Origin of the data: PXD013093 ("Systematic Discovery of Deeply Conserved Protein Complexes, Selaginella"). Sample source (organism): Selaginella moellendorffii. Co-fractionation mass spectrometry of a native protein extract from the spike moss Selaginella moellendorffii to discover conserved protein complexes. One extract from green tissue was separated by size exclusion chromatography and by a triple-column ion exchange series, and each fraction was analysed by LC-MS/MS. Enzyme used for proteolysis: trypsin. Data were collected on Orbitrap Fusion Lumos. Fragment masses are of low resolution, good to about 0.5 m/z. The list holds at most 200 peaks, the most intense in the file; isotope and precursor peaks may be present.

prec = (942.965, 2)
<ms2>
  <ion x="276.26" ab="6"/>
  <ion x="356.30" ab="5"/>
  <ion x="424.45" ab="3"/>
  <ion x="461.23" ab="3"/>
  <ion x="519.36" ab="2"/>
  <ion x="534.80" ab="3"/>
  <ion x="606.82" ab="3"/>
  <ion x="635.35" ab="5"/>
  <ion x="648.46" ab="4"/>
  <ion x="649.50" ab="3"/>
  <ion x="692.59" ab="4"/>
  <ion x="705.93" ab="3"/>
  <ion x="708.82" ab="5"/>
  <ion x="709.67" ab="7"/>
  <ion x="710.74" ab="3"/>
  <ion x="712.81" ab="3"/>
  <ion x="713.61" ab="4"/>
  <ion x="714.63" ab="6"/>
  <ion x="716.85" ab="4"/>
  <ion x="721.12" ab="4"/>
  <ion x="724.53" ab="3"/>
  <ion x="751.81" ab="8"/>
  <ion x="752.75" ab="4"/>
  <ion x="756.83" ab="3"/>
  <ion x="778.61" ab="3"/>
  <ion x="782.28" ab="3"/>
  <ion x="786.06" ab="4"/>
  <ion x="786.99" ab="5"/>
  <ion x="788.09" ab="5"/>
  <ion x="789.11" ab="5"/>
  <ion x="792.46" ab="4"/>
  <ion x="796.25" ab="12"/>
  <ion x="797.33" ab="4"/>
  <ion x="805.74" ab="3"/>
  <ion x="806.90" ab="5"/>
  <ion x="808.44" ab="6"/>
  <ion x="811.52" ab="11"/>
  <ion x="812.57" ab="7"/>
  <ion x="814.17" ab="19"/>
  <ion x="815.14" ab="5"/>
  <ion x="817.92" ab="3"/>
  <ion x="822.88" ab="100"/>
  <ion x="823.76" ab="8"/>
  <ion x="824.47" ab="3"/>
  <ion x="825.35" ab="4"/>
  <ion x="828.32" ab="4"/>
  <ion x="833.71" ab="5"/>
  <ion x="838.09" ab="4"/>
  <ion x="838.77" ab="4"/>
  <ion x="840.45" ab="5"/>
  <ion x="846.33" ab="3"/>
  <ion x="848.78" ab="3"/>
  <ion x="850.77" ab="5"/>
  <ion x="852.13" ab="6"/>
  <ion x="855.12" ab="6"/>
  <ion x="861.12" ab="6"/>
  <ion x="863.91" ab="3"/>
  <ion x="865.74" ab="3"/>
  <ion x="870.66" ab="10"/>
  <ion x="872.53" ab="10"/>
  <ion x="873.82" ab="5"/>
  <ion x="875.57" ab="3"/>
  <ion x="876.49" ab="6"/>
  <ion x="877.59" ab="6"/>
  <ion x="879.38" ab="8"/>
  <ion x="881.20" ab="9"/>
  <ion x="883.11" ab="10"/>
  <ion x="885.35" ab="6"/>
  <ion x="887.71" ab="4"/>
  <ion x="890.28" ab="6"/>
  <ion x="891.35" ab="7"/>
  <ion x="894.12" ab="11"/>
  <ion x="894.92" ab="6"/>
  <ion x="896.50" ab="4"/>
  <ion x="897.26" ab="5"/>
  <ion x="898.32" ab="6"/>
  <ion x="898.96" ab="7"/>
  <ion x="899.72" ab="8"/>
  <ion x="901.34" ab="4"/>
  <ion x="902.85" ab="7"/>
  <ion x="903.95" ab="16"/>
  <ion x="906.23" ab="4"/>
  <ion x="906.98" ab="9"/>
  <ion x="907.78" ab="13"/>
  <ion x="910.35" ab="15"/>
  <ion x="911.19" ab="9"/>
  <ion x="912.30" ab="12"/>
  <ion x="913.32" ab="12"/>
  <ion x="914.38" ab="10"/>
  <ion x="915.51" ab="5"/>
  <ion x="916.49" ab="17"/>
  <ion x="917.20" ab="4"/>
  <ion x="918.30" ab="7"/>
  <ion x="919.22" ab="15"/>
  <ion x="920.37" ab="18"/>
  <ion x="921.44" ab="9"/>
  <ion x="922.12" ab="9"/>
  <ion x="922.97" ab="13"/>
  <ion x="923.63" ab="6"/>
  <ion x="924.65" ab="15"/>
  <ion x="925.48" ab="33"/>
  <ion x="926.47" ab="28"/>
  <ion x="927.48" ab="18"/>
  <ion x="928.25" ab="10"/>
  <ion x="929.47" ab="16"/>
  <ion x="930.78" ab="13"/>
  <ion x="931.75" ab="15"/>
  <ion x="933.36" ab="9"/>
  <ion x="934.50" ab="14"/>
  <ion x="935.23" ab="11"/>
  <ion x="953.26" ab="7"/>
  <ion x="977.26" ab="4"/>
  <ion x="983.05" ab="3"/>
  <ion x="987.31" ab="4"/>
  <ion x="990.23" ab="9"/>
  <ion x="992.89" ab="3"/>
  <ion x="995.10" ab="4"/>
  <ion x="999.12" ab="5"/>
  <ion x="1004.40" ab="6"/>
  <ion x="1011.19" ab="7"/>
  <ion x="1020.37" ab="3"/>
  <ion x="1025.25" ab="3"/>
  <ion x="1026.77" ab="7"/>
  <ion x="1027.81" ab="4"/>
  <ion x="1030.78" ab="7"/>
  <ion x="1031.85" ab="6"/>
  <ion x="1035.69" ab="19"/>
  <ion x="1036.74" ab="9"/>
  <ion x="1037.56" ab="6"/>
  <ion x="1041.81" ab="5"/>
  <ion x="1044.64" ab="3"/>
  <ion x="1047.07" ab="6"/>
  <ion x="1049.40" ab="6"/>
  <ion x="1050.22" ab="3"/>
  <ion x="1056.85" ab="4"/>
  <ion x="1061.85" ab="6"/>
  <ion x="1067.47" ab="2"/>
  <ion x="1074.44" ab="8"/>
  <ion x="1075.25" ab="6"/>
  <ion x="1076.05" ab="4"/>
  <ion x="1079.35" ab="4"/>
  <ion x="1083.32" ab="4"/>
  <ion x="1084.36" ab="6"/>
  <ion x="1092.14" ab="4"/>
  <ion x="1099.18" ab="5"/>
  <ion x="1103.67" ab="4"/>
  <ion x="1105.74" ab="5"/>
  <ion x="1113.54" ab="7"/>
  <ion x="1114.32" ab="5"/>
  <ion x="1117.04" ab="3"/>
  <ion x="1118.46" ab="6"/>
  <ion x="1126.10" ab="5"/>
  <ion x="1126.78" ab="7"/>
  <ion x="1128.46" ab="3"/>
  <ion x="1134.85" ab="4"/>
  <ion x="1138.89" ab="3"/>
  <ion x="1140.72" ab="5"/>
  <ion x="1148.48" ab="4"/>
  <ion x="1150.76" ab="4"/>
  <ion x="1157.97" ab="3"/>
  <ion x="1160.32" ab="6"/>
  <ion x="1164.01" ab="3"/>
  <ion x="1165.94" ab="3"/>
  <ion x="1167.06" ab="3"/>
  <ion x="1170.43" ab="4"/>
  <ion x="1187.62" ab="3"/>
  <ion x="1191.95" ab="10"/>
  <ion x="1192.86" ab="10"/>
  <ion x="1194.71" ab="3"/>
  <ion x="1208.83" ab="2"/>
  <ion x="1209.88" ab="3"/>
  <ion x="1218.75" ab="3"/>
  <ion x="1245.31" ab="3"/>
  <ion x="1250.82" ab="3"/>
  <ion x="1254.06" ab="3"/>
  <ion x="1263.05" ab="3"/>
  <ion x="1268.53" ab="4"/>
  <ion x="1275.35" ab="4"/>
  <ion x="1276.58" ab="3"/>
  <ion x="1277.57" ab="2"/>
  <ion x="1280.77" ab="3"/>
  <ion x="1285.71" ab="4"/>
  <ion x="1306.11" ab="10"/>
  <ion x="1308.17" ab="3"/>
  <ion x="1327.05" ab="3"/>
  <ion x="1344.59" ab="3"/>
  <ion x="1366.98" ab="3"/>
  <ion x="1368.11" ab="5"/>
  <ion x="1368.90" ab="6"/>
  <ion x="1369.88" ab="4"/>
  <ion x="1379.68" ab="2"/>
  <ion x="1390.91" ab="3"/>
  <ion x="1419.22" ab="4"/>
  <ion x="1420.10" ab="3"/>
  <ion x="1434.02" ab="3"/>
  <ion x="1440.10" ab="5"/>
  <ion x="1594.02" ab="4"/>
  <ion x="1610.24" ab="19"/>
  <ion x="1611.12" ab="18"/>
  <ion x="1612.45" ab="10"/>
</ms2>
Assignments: 276.26 y2, 519.36 y5, 648.46 y6, 811.52 y7, 1035.69 y9, 1191.95 y11, 822.88 y15 2+, 907.78 y17 2+, 751.81 b8, 850.77 b9, 1366.98 b13, 424.45 a5, 752.75 b8 isotope, 812.57 y7 isotope, 1036.74 y9 isotope
Peptide: AGLPLQNGVSHYEAGDTR
Reliability: 90%
Modifications: none; Formula: C80H125N25O28; Calculated mass: 1883.9126 Da; Explained intensity: 15%; Backbone bonds with an ion: 9 of 17; Source protein: Photosystem I reaction center subunit V, chloroplastic (SELMODRAFT_17831, D8R141); Location: 51-68; Protein's organism: Selaginella moellendorffii; Order not fixed by the main ion series: G2-L3, P4-N7, S10-H11, A14-D16, T17-R18